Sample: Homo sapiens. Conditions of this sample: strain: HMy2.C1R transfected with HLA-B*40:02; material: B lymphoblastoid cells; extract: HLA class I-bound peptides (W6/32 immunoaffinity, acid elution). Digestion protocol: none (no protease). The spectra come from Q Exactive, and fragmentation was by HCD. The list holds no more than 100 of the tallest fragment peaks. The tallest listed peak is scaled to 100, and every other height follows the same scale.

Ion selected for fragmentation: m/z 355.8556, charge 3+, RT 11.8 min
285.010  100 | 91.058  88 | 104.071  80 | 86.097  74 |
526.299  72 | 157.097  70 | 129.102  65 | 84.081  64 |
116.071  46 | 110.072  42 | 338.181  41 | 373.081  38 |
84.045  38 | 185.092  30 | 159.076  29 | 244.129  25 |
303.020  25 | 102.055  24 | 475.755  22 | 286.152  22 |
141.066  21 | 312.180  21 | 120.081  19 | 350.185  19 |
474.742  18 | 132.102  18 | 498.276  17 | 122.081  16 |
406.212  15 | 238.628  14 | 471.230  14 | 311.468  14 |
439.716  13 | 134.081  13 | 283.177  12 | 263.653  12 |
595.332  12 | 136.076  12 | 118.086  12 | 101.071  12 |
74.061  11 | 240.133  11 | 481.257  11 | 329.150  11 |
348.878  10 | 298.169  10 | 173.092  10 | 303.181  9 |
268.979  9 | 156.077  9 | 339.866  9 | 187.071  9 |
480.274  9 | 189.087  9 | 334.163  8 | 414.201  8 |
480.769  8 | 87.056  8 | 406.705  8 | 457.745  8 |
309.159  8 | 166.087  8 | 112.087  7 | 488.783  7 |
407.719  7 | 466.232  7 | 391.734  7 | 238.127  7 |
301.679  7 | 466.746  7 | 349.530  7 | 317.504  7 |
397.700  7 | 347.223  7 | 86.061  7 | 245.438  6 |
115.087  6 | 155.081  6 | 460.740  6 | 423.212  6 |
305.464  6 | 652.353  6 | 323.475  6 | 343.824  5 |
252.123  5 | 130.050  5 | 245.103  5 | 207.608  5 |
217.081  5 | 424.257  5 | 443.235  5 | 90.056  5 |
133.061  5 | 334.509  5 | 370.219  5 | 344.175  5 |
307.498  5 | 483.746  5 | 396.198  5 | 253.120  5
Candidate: REQGPSRHV 90%
PTMs: none
Calculated monoisotopic mass: 1064.5475 Da
Share of listed intensity explained: 18%
Bonds covered: 6 of 8
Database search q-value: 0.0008
Source protein: Mediator of RNA polymerase II transcription subunit 14 (MED14, O60244)
Residues: 737-745
Precursor neutral mass: 1064.545 Da
Interpreted peaks:
imm(E-H2O) 84.045
imm(Q) 101.071
imm(E) 102.055
imm(H) 110.072
imm(R-NH3) 112.087
y1+ 118.086
b3++ 207.608
b2+ 286.152
y5++ 298.169
precursor-NH3+++ 350.185
b3-H2O+ 396.198
b7-NH3++ 397.700
b7++ 406.212
a4+ 443.235
b8-NH3++ 466.232
b4+ 471.230
b8++ 474.742
y4-NH3+ 481.257
y4+ 498.276
y5+ 595.332
y6+ 652.353